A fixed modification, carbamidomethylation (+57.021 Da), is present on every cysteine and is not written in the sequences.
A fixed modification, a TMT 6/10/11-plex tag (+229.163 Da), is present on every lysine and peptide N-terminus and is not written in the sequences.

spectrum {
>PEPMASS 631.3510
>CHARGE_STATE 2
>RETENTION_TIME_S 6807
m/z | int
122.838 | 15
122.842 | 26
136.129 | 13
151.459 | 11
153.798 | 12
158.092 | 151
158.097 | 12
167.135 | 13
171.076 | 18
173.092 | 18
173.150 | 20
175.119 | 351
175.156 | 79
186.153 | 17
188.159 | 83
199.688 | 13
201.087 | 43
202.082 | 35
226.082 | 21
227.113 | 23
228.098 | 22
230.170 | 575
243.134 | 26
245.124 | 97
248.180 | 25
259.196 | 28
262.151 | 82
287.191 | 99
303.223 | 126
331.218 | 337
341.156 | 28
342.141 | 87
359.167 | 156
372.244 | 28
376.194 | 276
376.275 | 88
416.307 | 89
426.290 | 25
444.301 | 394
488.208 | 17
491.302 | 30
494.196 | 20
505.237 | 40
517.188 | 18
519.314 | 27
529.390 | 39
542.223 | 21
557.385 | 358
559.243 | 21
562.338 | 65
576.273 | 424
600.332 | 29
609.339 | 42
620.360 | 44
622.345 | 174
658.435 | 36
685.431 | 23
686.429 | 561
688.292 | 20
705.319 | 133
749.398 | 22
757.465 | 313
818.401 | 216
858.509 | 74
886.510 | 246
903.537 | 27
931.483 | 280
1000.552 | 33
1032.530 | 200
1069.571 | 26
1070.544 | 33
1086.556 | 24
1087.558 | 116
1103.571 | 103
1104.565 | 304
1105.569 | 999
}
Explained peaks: y1 at 175.119, y2 at 262.151, y3 at 376.194, y4 at 505.237, y5 at 576.273, y6 at 705.319, y7 at 818.401, y8 at 931.483, b1 at 331.218, b2 at 444.301, b3 at 557.385, b4 at 686.429, b5 at 757.465, b6 at 886.510, b7 at 1000.552, y1-NH3 at 158.092, y2-NH3 at 245.124, y3-NH3 at 359.167, y4-NH3 at 488.208, y5-NH3 at 559.243, y6-NH3 at 688.292, b2-H2O at 426.290, b8-H2O at 1069.571, a1 at 303.223, a2 at 416.307, a3 at 529.390, a4 at 658.435, a6 at 858.509, precursor-H2O²⁺ at 622.345, EA-CO internal at 173.092, EA internal at 201.087, NS internal at 202.082, LE internal at 243.134, tag ion at 230.170
Sequence: TLLEAENSR
Conf.: very high, 99%
Also possible: none
Modifications: only the fixed ones; Elemental formula: C50[13C]4H93N14[15N]O19; Monoisotopic mass: 1260.6877 Da; Explained intensity: 66%; Species: Homo sapiens; Precursor neutral mass: 1260.687 Da

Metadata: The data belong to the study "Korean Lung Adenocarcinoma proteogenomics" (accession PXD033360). organism=Homo sapiens. Sample conditions: material: lung tissue; clinical group: never-smoker lung adenocarcinoma without EGFR or ALK alteration; extract: tryptic peptides, high-pH reversed-phase fraction, global proteome; fraction: 10. Digestion enzyme: trypsin. The peptide ions were fragmented by HCD; the mass spectrometer was Q Exactive.